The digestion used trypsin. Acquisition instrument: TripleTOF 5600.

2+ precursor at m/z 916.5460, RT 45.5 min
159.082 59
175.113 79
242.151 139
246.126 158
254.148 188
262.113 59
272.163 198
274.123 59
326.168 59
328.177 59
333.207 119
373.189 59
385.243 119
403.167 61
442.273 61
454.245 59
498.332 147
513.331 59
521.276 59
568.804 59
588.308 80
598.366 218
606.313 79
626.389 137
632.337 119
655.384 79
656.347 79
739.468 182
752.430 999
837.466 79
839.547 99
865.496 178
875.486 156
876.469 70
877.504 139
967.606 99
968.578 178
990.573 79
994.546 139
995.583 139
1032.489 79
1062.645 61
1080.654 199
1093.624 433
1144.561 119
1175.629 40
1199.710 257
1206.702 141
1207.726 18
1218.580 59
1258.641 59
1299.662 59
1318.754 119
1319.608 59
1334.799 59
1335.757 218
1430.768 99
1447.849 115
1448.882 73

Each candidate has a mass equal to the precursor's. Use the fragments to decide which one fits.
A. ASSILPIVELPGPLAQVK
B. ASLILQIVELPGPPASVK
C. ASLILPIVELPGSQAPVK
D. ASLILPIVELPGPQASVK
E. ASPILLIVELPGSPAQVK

Best fit: B
Series b and y, matched ions: 0 for A, 14 for B, 4 for C, 5 for D and 0 for E.

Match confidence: firm, 99%
Matched peaks: 242.15 is int. LQ, 254.15 is b3-H2O, 272.16 is b3, 333.21 is y3, 385.24 is b4, 498.33 is b5, 598.37 is y6, 626.39 is b6, 655.38 is y7, 739.47 is b7, 752.43 is y8, 994.55 is y10, 1062.65 is b10-H2O, 1080.65 is b10, 1093.62 is y11, 1206.70 is y12, 1447.85 is y14